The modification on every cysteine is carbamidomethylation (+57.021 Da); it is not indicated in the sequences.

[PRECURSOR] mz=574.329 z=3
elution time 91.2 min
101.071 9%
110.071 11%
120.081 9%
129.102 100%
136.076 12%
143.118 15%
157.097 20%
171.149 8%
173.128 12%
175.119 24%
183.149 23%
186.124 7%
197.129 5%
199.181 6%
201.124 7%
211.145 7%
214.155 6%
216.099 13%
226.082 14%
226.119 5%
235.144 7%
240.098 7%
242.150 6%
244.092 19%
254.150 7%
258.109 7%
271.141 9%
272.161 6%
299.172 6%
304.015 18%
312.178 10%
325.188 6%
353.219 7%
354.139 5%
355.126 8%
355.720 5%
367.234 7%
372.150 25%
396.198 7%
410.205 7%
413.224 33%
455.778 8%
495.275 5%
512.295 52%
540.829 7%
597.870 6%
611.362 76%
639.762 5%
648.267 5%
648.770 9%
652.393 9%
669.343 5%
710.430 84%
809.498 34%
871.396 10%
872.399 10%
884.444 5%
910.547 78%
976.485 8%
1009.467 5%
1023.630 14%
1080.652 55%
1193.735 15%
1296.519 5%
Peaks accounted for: 175.119 is y1, 312.178 is y2, 413.224 is y3, 512.295 is y4, 611.362 is y5, 710.430 is y6, 355.720 is y6^2+, 809.498 is y7, 910.547 is y8, 455.778 is y8^2+, 1023.630 is y9, 1080.652 is y10, 540.829 is y10^2+, 1193.735 is y11, 157.097 is b2, 271.141 is b3, 396.198 is y3-NH3, 652.393 is y12-H2O^2+, 129.102 is a2, 173.128 is int(TV-CO), 201.124 is int(TV), 214.155 is int(QL-CO), 216.099 is int(NE-CO), 226.082 is int(NE-H2O), 240.098 is int(EQ-H2O), 242.150 is int(QL), 244.092 is int(NE), 254.150 is int(GIT-H2O), 258.109 is int(EQ), 272.161 is int(GIT), 299.172 is int(QLG), 354.139 is int(NEQ-H2O), 372.150 is int(NEQ), 101.071 is imm Q, 110.071 is imm H
Call: GVNEQLGITVVVVTHR (99%)
Share of listed intensity explained: 77%
Bonds covered: 13 of 15
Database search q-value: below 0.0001
Observed mass: 1719.965 Da

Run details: Sample: Helicobacter cinaedi CCUG 18818 = ATCC BAA-847. Experimental condition: strain: ATCC BAA-847. Proteins were subjected to digestion with trypsin. Note that the instrument was Q Exactive HF.